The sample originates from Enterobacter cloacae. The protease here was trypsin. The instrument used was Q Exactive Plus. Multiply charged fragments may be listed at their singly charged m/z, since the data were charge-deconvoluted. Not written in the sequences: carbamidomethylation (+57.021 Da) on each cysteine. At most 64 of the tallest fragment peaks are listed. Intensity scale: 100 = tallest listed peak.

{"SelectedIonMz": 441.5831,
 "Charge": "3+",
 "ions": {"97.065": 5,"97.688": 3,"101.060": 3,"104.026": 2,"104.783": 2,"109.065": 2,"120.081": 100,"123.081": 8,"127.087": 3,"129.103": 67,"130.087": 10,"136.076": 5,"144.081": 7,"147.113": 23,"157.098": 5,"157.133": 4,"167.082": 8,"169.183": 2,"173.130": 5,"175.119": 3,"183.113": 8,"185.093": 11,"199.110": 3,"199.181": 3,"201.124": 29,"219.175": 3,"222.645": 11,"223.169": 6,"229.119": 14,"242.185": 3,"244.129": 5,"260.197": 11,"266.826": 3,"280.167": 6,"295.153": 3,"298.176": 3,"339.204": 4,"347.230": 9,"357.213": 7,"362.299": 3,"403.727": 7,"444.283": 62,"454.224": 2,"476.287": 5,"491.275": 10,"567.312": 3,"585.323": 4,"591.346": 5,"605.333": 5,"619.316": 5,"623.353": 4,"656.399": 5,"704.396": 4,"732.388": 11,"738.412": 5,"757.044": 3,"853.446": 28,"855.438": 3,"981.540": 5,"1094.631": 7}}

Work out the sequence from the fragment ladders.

The 3+ precursor ion, m/z 441.5831, has neutral mass 1321.727 Da.

The y series goes from the C-terminus, and its starting value is water plus a proton (19.018):
y1 147.113: +128.095 = K
y2 260.197: +113.084 = L/I
y3 347.230: +87.033 = S
y4 444.283: +97.053 = P
y5 591.346: +147.063 = F
y6 738.412: +147.066 = F
y7 853.446: +115.034 = D
y8 981.540: +128.094 = K
y9 1094.631: +113.091 = L/I
Last y ion to MH+: 228.10 = a gap that fits D + L/I, or E + V, or M + P, or N + N (order open)

b series read N-terminus first; origin at a proton (1.007):
b2 229.119: +228.112 = a gap that fits D + L/I, or E + V, or M + P (order open)
b 585.323: +356.204 = residues left unassigned
b 732.388: +147.065 = F

What the steps support is [gap 228.112]LKDFFPSLK; they leave the rest open. Any L could be I.

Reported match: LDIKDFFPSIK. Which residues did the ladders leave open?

228.112: LD, 228.111 by calculation
The whole peptide comes to 1321.728 Da, against 1321.727 measured.

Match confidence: 99%
Peak annotations:
120.081 → F immonium
129.103 → y1-H2O
130.087 → y1-NH3
147.113 → y1
157.098 → int(PS-CO)
167.082 → int(PS-H2O)
185.093 → int(PS)
201.124 → a2
222.645 → y4++
229.119 → b2
242.185 → y2-H2O
244.129 → int(KD)
260.197 → y2
280.167 → int(PSI-H2O)
298.176 → int(PSI)
347.230 → y3
357.213 → int(DIK)
444.283 → y4
491.275 → y8++
567.312 → b5-H2O
585.323 → b5
591.346 → y5
605.333 → y10++
704.396 → a6
732.388 → b6
738.412 → y6
853.446 → y7
981.540 → y8
1094.631 → y9